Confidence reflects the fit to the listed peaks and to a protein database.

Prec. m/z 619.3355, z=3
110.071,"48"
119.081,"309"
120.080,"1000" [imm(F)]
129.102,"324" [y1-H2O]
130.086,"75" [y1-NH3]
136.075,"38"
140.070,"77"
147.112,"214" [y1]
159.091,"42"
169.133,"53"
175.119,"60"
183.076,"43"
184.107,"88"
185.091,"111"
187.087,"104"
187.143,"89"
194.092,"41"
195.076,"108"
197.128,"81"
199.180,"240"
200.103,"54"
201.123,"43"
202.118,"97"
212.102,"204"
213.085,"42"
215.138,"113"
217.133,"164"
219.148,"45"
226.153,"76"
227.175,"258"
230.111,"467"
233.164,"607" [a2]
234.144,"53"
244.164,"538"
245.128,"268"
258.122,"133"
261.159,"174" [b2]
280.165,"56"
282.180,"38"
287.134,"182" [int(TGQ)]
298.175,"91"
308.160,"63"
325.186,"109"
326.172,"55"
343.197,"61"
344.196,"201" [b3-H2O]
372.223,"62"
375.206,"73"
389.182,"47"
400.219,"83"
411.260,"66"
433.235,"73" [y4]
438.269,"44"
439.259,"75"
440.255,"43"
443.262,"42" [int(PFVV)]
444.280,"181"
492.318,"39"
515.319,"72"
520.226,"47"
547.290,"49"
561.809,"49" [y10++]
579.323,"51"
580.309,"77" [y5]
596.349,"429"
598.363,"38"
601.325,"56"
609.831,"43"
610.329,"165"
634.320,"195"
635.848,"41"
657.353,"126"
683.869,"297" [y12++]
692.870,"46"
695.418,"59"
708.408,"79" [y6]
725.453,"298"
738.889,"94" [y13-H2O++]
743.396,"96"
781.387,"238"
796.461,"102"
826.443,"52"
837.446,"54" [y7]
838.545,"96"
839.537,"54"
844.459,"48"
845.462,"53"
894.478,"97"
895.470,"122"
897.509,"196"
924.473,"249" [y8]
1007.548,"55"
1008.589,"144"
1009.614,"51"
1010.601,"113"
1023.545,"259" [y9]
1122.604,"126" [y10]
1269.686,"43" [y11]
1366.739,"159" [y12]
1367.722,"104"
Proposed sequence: FLTQPFVVSEKFTGQK (99%)
Modifications: none
Calculated monoisotopic mass: 1854.9880 Da
Backbone bonds with an ion: 11 of 15
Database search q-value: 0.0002
Precursor neutral mass: 1854.985 Da
Apparently also in the isolation window: QTLLFSATMPK/2 at m/z 618.83, with b2 230.111, y2 244.164, b3 343.197, y3 375.206, y5 547.290, y6 634.320, y7 781.387, y8 894.478

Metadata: Protease for the digest: trypsin. For these measurements the instrument was Orbitrap Exploris 480 and fragmentation was done by HCD.